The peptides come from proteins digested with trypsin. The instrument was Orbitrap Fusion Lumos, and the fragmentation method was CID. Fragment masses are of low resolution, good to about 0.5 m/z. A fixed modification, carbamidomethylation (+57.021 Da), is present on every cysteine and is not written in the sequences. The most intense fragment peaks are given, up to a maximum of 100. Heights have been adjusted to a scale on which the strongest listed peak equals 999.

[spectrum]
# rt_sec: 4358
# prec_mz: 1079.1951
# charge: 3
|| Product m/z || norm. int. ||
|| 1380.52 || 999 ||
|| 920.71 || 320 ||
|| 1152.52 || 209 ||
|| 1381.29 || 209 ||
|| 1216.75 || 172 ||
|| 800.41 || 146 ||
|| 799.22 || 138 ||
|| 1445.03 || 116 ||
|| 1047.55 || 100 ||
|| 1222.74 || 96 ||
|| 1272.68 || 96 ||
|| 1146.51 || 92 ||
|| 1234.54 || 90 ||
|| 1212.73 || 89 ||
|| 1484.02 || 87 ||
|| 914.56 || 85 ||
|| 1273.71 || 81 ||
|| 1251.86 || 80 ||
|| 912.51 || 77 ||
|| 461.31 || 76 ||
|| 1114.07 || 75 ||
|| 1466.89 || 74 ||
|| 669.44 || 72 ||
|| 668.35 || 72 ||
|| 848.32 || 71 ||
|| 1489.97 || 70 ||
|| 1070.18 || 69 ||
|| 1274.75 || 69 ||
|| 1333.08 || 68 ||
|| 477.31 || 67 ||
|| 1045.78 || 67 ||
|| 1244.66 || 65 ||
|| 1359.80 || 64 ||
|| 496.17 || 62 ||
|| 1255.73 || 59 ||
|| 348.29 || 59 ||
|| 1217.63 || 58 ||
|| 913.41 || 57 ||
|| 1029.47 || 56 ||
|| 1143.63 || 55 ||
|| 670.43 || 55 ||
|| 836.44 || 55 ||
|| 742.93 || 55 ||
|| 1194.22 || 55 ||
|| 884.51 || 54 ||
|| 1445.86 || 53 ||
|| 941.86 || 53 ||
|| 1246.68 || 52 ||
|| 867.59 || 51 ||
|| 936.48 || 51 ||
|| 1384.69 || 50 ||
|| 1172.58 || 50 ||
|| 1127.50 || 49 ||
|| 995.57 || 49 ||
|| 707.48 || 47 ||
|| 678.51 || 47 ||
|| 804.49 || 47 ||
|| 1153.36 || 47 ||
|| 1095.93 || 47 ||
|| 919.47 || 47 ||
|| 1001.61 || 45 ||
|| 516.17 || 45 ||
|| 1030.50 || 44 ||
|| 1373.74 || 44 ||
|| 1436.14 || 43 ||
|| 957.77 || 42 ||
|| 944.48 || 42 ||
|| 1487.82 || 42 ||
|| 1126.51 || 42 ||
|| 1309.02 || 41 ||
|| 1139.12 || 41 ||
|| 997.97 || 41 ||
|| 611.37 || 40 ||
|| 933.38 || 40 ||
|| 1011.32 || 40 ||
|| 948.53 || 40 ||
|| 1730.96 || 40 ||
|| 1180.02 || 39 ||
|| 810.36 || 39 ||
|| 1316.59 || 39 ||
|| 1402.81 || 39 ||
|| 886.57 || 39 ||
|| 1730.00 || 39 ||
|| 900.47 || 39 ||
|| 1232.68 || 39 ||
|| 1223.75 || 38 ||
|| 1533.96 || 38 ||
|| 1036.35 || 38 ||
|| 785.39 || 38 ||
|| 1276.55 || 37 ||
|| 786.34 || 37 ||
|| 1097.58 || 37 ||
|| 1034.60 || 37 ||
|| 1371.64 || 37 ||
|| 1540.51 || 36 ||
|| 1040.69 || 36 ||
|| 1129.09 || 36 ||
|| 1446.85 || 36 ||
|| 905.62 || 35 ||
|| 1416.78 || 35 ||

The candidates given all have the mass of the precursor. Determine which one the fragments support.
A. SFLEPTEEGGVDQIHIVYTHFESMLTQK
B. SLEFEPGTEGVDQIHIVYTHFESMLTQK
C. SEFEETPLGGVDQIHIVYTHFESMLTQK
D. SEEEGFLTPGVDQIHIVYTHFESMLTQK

Candidate A, SFLEPTEEGGVDQIHIVYTHFESMLTQK.

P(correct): 0.99
Fragment ions: 348.29 [b3], 477.31 [b4], 707.48 [y6], 799.22 [y13++], 804.49 [b7], 836.44 [y7], 867.59 [y14++], 920.71 [y24+++], 933.38 [b8], 1045.78 [y17++], 1047.55 [b10], 1146.51 [b11], 1152.52 [y20++], 1216.75 [y21++], 1380.52 [y24++], 1384.69 [y11], 1445.03 [y25++], 1484.02 [y12]